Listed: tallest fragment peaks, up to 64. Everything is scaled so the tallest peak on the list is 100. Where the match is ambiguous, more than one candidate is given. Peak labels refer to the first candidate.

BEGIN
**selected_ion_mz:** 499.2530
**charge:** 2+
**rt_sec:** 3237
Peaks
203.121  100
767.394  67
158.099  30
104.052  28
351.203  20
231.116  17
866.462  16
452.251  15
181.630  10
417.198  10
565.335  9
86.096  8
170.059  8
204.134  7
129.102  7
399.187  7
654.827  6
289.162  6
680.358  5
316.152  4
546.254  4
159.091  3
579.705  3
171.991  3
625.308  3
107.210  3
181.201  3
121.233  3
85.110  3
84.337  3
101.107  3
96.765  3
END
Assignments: y2 +GK at 204.134, y3 +F at 351.203, y4 +T at 452.251, y5 +I at 565.335, y6 +D at 680.358, y7 +S at 767.394, y8 +V at 866.462, b2 +MV at 231.116, b5 +SDI at 546.254, y1-18 at 129.102, a2 at 203.121, int SDI at 316.152, int SDIT at 417.198, imm(L/I) at 86.096, imm(K) at 101.107, imm(M) at 104.052
Ranked matches:
* MVSDITFGK: 99%
PTMs: none
Mass error: -3.6 ppm
Matched intensity: 77%
Bond coverage: 7 of 8
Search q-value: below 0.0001

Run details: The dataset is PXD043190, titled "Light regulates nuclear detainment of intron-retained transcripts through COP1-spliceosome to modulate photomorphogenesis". Taxon: Arabidopsis thaliana. Experimental condition: genotype: DCS2 overexpression (YFP tag); treatment: immunoprecipitation bait DCS2 (YFP tag). Protein digestion was performed with trypsin. The measurements used Orbitrap Fusion as the mass spectrometer and HCD for fragmentation.